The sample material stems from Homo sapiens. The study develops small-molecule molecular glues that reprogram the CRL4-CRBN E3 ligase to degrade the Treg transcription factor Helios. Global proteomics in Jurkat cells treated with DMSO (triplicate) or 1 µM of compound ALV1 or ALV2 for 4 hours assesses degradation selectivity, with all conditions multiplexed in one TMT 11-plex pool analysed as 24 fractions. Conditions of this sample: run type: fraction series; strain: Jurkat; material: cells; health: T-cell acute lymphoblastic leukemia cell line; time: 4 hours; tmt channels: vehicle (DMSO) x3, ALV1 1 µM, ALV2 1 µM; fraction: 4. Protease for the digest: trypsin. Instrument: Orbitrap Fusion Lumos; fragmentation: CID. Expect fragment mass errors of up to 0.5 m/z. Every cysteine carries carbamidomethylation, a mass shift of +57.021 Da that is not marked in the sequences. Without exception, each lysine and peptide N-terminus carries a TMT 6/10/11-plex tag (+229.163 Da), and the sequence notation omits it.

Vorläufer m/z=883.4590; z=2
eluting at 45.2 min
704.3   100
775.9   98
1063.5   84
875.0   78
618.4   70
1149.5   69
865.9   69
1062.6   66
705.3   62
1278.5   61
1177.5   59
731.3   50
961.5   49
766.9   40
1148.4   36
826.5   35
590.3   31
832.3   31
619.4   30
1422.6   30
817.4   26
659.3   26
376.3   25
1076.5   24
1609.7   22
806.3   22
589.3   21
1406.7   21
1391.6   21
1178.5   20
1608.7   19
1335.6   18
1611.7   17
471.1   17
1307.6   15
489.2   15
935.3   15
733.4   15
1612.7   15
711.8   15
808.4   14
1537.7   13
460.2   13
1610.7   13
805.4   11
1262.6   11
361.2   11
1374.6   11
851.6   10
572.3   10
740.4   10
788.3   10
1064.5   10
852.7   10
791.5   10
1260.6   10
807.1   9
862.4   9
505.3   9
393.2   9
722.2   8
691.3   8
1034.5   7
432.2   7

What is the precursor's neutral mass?
1764.903 Da, which is the difference m/z − 1.00728 multiplied by 2.

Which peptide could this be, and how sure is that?
MVEDGQSGDLEK
Conf.: high

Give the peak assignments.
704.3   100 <b4>
775.9   98 <?>
1063.5   84 <?>
875.0   78 <?>
618.4   70 <y3>
1149.5   69 <?>
865.9   69 <?>
1062.6   66 <y8>
705.3   62 <?>
1278.5   61 <?>
1177.5   59 <y9>
731.3   50 <?>
961.5   49 <?>
766.9   40 <?>
1148.4   36 <b9>
826.5   35 <?>
590.3   31 <?>
832.3   31 <?>
619.4   30 <y3 M+1>
1422.6   30 <?>
817.4   26 <?>
659.3   26 <?>
376.3   25 <y1>
1076.5   24 <?>
1609.7   22 <?>
806.3   22 <?>
589.3   21 <b3>
1406.7   21 <?>
1391.6   21 <?>
1178.5   20 <y9 M+1>
1608.7   19 <?>
1335.6   18 <?>
1611.7   17 <?>
471.1   17 <?>
1307.6   15 <?>
489.2   15 <?>
935.3   15 <?>
733.4   15 <y4>
1612.7   15 <?>
711.8   15 <?>
808.4   14 <?>
1537.7   13 <?>
460.2   13 <b2>
1610.7   13 <?>
805.4   11 <?>
1262.6   11 <?>
361.2   11 <b1>
1374.6   11 <?>
851.6   10 <?>
572.3   10 <b3-NH3>
740.4   10 <?>
788.3   10 <?>
1064.5   10 <?>
852.7   10 <?>
791.5   10 <?>
1260.6   10 <?>
807.1   9 <?>
862.4   9 <?>
505.3   9 <y2>
393.2   9 <?>
722.2   8 <?>
691.3   8 <?>
1034.5   7 <?>
432.2   7 <a2>

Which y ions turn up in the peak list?
y1, y2, y3, y4, y8 and y9.